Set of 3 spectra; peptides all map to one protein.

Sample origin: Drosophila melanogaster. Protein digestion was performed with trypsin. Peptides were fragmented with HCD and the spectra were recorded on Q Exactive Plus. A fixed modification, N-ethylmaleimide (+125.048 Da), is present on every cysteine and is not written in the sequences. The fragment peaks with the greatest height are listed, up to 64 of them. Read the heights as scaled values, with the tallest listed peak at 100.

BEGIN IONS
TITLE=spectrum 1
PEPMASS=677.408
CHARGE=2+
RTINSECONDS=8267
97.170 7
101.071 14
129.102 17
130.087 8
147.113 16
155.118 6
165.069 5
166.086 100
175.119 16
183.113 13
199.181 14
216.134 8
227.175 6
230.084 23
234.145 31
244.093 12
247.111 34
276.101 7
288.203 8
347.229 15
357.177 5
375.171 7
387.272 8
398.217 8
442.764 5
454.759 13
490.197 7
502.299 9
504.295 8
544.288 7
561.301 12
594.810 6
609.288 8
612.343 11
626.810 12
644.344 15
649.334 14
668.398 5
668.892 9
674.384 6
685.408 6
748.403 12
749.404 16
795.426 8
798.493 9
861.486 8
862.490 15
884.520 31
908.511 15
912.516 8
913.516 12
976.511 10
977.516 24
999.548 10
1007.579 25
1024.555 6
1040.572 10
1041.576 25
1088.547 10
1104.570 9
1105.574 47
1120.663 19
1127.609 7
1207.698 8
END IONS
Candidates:
- NWRPQILVLSK, good
Peak labels:
101.07  imm Q
129.10  y1-H2O
130.09  y1-NH3
147.11  y1
216.13  y2-H2O
234.15  y2
347.23  y3
398.22  b6^2
454.76  b7^2
504.30  b8^2
668.40  p-H2O^2
668.89  p-NH3^2
795.43  b6
908.51  b7
1007.58  b8
1120.66  b9
1207.70  b10
Likely interfering peptide: VM[+15.9949]QDLVM[+15.9949]DVLR, 2+, precursor 675.84. Ions: y1 175.12, b2 247.11, y2 288.20, b3 375.17, y3 387.27, b4 490.20, y4 502.30, y5 649.33, y6 748.40, y7 861.49, y8 976.51, y9 1104.57

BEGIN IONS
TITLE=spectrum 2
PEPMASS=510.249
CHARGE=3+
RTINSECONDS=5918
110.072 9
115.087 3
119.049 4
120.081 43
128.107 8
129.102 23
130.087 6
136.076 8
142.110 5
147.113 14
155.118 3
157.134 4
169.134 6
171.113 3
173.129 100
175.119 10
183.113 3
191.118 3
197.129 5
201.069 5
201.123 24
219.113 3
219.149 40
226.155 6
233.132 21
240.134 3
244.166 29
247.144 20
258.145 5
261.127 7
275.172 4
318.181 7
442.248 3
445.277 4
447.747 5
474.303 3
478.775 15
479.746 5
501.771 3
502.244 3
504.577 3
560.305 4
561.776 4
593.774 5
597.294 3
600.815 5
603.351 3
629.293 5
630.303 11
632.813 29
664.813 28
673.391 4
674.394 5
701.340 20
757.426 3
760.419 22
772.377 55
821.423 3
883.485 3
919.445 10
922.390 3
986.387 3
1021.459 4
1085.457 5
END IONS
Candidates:
- TVAACHM[+15.9949]ALM[+15.9949]VPK, firm
Peak labels:
110.07  imm H
129.10  y1-H2O
130.09  y1-NH3
147.11  y1
173.13  a2
183.11  b2-H2O
201.12  b2
226.16  y2-H2O
244.17  y2
447.75  y8-CH4SO^2
479.75  y8^2
504.58  p-NH3^3
561.78  y9-CH4SO^2
593.77  y9^2
597.29  y10-CH4SO^2
603.35  y5
629.29  y10^2
632.81  y11-CH4SO^2
664.81  y11^2
674.39  y6
757.43  y7-CH4SO
821.42  y7
1021.46  b9-H2O

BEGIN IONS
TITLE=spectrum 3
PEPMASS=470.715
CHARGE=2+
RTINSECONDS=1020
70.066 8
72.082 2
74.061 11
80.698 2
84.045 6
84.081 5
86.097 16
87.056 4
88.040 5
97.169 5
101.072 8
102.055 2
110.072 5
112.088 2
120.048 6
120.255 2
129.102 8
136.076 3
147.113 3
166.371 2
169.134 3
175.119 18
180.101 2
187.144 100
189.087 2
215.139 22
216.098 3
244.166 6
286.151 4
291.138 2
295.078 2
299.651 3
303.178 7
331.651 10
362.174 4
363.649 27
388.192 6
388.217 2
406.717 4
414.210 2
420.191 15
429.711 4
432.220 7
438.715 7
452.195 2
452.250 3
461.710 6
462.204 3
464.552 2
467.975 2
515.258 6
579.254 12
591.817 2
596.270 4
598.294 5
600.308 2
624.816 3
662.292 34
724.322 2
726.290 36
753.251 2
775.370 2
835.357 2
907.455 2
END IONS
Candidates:
- TLM[+15.9949]M[+15.9949]EQR, firm
Peak labels:
74.06  a1
84.05  imm E-H2O
86.10  imm L/I
101.07  imm Q
102.06  imm E
112.09  imm R-NH3
175.12  y1
187.14  a2
215.14  b2
286.15  y2-NH3
295.08  int. M[+15.9949]M[+15.9949]
303.18  y2
331.65  y5-CH4SO^2
362.17  b3
363.65  y5^2
388.19  y6-CH4SO^2
414.21  y3-H2O
420.19  y6^2
432.22  y3
438.72  p-CH4SO^2
461.71  p-H2O^2
462.20  p-NH3^2
515.26  y4-CH4SO
579.25  y4
662.29  y5-CH4SO
726.29  y5

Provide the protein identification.
Kazachoc, isoform G (kcc, A0A0B4LGD3).

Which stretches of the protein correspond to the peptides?
NWRPQILVLSK (649-659), TVAACHMALMVPK (776-788), TLMMEQR (884-890).

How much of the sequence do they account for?
They cover 31 of 1077 residues (3%).